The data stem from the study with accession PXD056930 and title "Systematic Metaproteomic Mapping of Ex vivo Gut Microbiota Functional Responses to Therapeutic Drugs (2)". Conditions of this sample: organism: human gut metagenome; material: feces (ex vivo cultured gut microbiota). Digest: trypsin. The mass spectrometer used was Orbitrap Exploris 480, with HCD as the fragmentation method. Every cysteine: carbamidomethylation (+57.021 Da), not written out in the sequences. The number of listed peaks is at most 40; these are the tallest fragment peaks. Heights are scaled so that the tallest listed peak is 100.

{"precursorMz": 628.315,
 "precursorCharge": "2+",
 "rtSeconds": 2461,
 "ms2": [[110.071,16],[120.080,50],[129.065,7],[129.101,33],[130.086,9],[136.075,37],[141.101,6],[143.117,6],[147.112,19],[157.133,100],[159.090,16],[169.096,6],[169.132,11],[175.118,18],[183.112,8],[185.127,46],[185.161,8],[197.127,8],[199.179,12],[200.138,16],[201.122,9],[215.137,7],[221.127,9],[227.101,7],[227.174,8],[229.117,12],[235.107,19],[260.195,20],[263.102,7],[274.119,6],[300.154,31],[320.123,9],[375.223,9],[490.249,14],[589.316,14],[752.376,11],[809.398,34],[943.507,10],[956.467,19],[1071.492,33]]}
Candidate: ALDFGYVDDLK
Certainty: 99%
Calculated mass: 1254.6132 Da
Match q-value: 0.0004
Observed mass: 1254.615 Da
Ions assigned:
  120.080 immonium F
  129.101 y1-H2O
  130.086 y1-NH3
  136.075 immonium Y
  147.112 y1
  157.133 a2
  185.127 b2
  201.122 internal LD-CO
  229.117 internal LD
  235.107 internal DF-CO
  260.195 y2
  263.102 internal DF
  300.154 b3
  320.123 internal DFG
  375.223 y3
  490.249 y4
  589.316 y5
  752.376 y6
  809.398 y7
  956.467 y8
  1071.492 y9